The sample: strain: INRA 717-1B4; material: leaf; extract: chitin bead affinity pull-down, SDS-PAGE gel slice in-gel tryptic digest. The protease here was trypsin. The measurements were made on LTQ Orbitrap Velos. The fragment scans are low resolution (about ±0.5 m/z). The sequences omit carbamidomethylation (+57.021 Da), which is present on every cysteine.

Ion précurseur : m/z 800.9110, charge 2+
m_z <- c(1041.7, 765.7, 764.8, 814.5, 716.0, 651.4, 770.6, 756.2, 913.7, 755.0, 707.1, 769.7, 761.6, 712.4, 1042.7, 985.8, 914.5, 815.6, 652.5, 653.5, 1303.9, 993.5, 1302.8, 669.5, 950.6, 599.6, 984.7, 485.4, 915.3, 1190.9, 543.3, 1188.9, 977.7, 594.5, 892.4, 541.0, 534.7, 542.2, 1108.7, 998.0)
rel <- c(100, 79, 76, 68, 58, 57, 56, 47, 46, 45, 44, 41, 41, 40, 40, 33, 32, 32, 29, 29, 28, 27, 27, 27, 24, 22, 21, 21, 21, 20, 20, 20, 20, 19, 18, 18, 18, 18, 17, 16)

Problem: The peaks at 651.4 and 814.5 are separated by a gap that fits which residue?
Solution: Subtraction gives 163.1, which matches the residue mass of tyrosine (Y) (163.1).

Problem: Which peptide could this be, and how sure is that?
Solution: IGQGGFGAVYYAELR
Match confidence: almost certain
Other candidates: none close

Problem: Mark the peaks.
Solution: {"b6-NH3": 543.3, "y5": 651.4, "y5 13C": 652.5, "y13²⁺": 716.0, "y6": 814.5, "y6 13C": 815.6, "y7": 913.7, "y7 13C": 914.5, "b10": 950.6, "y8": 984.7, "y9": 1041.7, "y9 13C": 1042.7, "y10": 1188.9, "y12": 1302.8}

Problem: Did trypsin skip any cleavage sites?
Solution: No site was missed.

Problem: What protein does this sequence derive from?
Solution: Uncharacterized protein (POPTR_011G010000v4, A0ACC0S8B2, Populus trichocarpa), residues 327 to 341 (not unique: other genes encoding it, 2).

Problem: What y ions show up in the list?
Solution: y5, y6, y7, y8, y9, y10, y12 and y13.

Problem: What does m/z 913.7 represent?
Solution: m/z 913.7 is y7: the last 7 residues (VYYAELR), charge 1+.